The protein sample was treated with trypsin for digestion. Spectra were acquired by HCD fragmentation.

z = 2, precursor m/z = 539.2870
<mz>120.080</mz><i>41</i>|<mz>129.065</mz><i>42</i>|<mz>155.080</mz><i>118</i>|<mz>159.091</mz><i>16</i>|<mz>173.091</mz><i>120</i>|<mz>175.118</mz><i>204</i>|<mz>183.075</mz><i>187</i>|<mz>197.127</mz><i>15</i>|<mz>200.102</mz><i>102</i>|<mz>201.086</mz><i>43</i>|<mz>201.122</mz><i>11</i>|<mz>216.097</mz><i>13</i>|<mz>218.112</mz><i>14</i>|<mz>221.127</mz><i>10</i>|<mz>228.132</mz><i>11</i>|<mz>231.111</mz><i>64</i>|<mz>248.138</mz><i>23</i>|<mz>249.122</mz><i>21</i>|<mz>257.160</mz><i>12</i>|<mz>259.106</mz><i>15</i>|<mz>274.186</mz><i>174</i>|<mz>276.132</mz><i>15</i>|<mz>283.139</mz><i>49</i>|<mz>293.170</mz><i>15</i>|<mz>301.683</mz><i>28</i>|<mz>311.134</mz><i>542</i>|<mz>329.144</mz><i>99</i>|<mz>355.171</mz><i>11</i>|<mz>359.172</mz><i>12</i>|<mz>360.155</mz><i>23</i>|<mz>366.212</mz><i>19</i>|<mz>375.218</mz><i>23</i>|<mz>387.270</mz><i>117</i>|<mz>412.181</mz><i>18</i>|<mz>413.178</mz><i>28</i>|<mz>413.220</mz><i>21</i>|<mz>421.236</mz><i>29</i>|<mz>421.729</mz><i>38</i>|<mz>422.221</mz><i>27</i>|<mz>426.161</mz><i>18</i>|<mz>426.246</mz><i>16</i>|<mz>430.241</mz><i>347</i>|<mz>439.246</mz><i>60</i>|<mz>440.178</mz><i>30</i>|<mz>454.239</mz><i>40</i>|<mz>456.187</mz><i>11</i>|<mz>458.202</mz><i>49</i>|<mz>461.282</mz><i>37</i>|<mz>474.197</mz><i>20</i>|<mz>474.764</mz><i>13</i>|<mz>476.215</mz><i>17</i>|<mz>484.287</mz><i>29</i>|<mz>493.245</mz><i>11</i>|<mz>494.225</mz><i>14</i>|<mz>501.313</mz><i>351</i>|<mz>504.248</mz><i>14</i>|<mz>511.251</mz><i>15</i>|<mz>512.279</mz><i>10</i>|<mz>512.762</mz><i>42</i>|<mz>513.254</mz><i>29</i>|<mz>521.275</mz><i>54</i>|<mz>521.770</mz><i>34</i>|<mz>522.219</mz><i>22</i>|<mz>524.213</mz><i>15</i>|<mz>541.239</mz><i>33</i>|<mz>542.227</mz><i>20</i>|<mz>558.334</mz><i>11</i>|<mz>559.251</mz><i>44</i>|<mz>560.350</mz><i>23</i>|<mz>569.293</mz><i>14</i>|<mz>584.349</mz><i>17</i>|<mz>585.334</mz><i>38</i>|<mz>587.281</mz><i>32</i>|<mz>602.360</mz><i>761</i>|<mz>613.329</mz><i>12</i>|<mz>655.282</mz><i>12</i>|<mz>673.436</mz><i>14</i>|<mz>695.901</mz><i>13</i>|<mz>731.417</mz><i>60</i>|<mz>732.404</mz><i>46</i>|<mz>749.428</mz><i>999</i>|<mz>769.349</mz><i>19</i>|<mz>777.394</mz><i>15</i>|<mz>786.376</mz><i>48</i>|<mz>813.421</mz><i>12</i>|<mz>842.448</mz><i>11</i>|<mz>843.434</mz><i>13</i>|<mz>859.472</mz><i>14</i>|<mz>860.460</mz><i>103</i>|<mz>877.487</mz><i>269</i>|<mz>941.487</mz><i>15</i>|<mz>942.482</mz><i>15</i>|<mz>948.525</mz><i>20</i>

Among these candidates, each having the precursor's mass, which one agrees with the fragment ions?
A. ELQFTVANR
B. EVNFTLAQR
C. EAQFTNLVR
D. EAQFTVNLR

Candidate C. A count of matched b and y ions gives 3 for A, 3 for B, 15 for C and 13 for D.

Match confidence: 99%
Fragment ions: 749.428: y6, 602.360: y5, 311.134: b3-H2O, 501.313: y4, 430.241: y7-H2O++, 877.487: y7, 175.118: y1, 183.075: b2-H2O, 274.186: y2, 173.091: a2, 387.270: y3, 860.460: y7-NH3, 200.102: internal AQ, 329.144: b3, 231.111: internal FT-H2O, 731.417: y6-H2O, 439.246: y7++, 458.202: b4-H2O, 786.376: b7-H2O, 732.404: y6-NH3, 559.251: b5-H2O, 201.086: b2, 120.080: immonium F, 585.334: y5-NH3, 484.287: y4-NH3, 301.683: y5++, 375.218: y6++, 248.138: internal QF-CO, 249.122: internal FT, 948.525: y8, 366.212: y6-H2O++, 584.349: y5-H2O, 476.215: b4, 276.132: internal QF, 293.170: y5-NH3++, 859.472: y7-H2O, 216.097: internal TN, 474.764: y8++, 257.160: y2-NH3, 228.132: internal NL, 221.127: internal FT-CO